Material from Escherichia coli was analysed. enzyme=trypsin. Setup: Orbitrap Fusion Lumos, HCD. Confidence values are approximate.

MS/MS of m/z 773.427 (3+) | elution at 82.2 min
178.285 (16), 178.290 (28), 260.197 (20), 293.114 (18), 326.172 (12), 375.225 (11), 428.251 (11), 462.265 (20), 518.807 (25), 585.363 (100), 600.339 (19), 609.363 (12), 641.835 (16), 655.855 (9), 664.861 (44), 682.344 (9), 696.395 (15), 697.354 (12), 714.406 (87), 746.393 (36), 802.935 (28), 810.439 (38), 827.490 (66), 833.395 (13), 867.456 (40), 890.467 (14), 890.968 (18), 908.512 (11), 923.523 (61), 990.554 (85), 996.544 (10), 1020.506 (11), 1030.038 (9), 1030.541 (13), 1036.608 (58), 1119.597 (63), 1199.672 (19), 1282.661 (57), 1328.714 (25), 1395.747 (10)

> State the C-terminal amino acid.
Lysine [K].

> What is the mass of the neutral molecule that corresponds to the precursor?
A neutral mass of 2317.259 Da follows from (m/z − 1.00728) × 3.

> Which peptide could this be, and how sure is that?
KPTTPGDILLYEYLEPLDLK
ID confidence: high
Competing matches: n/a

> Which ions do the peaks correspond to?
- 585.363: y5
- 714.406: y6
- 990.554: y8
- 827.490: y7
- 1119.597: y9
- 923.523: b9
- 1036.608: b10
- 1282.661: y10
- 664.861: b12(2+)
- 867.456: b15(2+)
- 810.439: b8
- 746.393: b13(2+)
- 802.935: b14(2+)
- 1328.714: b12
- 518.807: b10(2+)
- 462.265: b9(2+)
- 260.197: y2
- 1199.672: b11
- 600.339: b11(2+)
- 293.114: internal YE
- 641.835: y10(2+)
- 696.395: y6-18
- 1030.541: b18(2+) iso1
- 697.354: b7
- 326.172: internal PLD
- 609.363: internal PGDILL
- 375.225: y3
- 428.251: b4
- 1395.747: y11
- 996.544: y17(2+)
- 1030.038: b18(2+)
- 655.855: b12-18(2+)

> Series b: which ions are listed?
b4, b7, b8, b9, b10, b11, b12, b13, b14, b15 and b18.

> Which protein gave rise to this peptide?
Uncharacterized HTH-type transcriptional regulator YbaQ (ybaQ, P0A9T6), residues 7 to 26.